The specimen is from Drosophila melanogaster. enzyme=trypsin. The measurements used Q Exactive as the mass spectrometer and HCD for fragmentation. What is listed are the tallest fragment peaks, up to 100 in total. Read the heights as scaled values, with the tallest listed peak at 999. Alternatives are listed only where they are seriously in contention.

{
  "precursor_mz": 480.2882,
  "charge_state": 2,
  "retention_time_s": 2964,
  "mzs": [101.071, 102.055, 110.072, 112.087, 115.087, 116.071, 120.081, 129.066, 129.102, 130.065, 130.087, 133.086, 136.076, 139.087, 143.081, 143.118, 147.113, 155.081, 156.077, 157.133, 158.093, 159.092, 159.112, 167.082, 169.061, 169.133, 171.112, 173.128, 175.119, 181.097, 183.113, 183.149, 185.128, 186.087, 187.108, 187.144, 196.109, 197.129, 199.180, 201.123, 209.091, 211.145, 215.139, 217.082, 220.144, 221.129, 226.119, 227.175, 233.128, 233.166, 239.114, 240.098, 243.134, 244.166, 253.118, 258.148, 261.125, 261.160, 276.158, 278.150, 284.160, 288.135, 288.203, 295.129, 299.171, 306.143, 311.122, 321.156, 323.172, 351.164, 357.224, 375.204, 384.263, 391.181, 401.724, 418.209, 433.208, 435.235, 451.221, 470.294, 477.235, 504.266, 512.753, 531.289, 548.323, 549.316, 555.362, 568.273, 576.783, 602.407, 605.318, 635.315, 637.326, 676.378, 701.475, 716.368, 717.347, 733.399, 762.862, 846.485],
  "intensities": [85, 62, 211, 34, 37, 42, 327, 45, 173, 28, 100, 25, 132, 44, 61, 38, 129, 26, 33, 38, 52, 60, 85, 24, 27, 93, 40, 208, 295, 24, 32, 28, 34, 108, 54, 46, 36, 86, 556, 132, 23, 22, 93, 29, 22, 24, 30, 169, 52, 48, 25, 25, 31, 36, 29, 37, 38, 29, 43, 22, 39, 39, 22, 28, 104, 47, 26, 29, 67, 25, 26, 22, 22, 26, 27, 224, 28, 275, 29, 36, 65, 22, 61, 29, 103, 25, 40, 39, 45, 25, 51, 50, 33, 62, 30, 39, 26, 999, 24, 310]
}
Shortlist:
1. ILGQIPYR - confident, 99%
Modifications: none
Error: +1.9 ppm
Matched intensity: 49%
Bonds covered: 6 of 7
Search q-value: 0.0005
Measured neutral mass: 958.562 Da
Fragment matches: 175.12 (y1); 435.24 (y3); 548.32 (y4); 676.38 (y5); 733.40 (y6); 846.49 (y7); 227.18 (b2); 158.09 (y1-NH3); 321.16 (y2-NH3); 418.21 (y3-NH3); 531.29 (y4-NH3); 716.37 (y6-NH3); 199.18 (a2); 143.12 (int. LG-CO); 171.11 (int. LG); 183.15 (int. IP-CO); 186.09 (int. GQ); 211.15 (int. IP); 233.13 (int. PY-CO); 261.13 (int. PY); 299.17 (int. LGQ); 101.07 (Imm-Q); 112.09 (Imm-R-NH3); 136.08 (Imm-Y)